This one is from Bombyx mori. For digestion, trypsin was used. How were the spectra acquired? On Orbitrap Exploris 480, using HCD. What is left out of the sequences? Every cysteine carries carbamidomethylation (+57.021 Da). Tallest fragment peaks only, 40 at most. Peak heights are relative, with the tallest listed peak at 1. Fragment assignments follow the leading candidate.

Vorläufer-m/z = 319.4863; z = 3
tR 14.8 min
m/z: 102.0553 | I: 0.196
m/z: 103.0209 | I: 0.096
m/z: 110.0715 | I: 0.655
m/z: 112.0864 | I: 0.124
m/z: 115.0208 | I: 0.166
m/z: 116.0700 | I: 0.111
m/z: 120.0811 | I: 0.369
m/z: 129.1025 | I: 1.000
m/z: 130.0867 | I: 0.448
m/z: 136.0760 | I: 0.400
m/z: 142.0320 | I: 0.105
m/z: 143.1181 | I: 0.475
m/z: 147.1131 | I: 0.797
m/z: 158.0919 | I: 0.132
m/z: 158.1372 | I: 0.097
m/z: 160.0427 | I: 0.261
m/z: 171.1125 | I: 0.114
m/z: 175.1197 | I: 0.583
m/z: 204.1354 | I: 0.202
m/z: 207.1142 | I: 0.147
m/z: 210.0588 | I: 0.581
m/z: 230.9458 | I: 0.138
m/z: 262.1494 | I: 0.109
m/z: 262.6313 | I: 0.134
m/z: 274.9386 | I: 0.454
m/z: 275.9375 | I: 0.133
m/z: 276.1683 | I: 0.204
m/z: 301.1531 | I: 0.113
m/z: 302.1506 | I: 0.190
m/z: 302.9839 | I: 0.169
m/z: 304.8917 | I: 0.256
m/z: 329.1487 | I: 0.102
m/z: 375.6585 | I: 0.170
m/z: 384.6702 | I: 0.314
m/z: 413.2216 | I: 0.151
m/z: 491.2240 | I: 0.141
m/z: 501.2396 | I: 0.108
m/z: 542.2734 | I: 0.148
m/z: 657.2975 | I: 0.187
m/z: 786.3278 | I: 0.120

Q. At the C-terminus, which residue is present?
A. Residue: arginine (R).

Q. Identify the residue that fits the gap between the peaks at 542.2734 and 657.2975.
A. Gap 115.0241: aspartate (D), residue mass 115.0269.

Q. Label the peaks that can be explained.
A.
- Imm-E, 102.0553
- Imm-H, 110.0715
- Imm-R-NH3, 112.0864
- a2, 143.1181
- y1-NH3, 158.0919
- b2, 171.1125
- y1, 175.1197
- y3^2+, 207.1142
- y4-H2O^2+, 262.6313
- y2, 276.1683
- y5^2+, 329.1487
- y6-H2O^2+, 384.6702
- y3, 413.2216
- y4, 542.2734
- y5, 657.2975
- y6, 786.3278

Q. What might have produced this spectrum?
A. AVEDEHTR (prob. 0.99)

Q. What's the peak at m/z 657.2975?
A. m/z 657.2975 represents y5, namely the last 5 residues (DEHTR), charge 1+.

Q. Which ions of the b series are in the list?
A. b2.